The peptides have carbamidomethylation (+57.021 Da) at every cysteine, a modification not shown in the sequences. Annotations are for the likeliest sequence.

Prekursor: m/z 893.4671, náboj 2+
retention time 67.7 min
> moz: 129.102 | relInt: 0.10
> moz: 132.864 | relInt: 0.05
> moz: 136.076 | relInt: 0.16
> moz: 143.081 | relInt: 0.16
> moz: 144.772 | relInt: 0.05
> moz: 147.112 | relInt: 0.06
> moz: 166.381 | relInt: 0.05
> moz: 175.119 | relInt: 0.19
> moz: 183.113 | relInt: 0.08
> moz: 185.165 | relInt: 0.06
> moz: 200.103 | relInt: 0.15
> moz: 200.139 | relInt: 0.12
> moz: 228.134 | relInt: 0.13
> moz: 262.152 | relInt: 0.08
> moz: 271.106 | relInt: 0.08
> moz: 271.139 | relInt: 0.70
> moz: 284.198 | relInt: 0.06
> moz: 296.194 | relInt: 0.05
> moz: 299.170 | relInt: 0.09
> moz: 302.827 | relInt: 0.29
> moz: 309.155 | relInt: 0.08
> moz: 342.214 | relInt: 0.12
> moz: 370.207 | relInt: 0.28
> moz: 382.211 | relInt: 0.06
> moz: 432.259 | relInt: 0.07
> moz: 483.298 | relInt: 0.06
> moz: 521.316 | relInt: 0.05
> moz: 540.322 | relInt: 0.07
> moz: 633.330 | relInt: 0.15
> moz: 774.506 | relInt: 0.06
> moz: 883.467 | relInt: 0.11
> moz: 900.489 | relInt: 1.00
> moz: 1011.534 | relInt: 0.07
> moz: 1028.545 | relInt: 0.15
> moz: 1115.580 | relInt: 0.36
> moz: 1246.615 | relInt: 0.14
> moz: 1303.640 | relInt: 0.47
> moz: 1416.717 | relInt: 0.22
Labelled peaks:
- y1, 175.119
- y2, 262.152
- y4, 432.259
- y6, 633.330
- y9, 900.489
- y10, 1028.545
- y11, 1115.580
- y12, 1246.615
- y13, 1303.640
- y14, 1416.717
- b2, 143.081
- b3, 271.139
- b4, 370.207
- b5, 483.298
- b6, 540.322
- y9-NH3, 883.467
- y10-NH3, 1011.534
- a4, 342.214
- internal AQ, 200.103
- internal QV-CO, 200.139
- internal QV, 228.134
- internal AQV, 299.170
Ranked matches:
- AAQVLGMSQPAVSNAVSR (99%)
Chemical formula: C74H128N24O25S | Monoisotopic mass: 1784.9203 Da | Error: -0.4 ppm | Matched intensity: 78% | Bond coverage: 12 of 17 | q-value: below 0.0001 | Taxon: Proteus mirabilis | Measured neutral mass: 1784.920 Da

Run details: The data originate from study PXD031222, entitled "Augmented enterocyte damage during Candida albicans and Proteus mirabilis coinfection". Organisms in this study: Candida albicans and Proteus mirabilis HI4320. Sample conditions: strain: HI4320; medium: KBM cell culture medium; treatment: none (unconditioned medium); time: 5 h. Digestion protease: trypsin. MS instrument: Q Exactive HF.